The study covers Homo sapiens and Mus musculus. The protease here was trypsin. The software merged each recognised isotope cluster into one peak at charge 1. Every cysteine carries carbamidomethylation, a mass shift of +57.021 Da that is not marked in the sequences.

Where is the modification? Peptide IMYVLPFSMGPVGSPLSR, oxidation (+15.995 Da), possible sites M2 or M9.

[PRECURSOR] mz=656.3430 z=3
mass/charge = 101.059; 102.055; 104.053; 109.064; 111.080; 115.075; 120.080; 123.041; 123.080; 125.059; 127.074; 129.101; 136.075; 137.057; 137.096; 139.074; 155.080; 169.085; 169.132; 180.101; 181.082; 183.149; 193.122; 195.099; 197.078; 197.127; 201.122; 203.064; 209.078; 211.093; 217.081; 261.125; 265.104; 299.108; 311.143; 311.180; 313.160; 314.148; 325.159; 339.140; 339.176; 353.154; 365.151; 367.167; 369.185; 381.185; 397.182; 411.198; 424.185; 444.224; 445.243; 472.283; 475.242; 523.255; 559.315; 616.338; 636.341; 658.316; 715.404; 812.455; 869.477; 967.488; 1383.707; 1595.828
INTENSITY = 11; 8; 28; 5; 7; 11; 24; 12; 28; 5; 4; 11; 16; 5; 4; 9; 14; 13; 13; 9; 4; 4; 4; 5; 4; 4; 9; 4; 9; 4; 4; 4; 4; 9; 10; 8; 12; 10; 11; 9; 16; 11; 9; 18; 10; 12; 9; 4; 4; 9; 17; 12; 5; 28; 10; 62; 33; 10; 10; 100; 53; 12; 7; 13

Modification site M2, peptide IM(ox)YVLPFSMGPVGSPLSR. Placement on M2 fits b4 at 523.255, b5 at 636.341 and b8 at 967.488; placement on M9 does not.

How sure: high
Labelled peaks: 104.053 imm M; 120.080 imm F; 136.075 imm Y; 155.080 int GP; 197.127 b2-CH4SO; 201.122 int LS; 261.125 b2; 424.185 b3; 445.243 int LPFS; 472.283 y4; 523.255 b4; 559.315 y5; 616.338 y6; 636.341 b5; 715.404 y7; 812.455 y8; 869.477 y9; 967.488 b8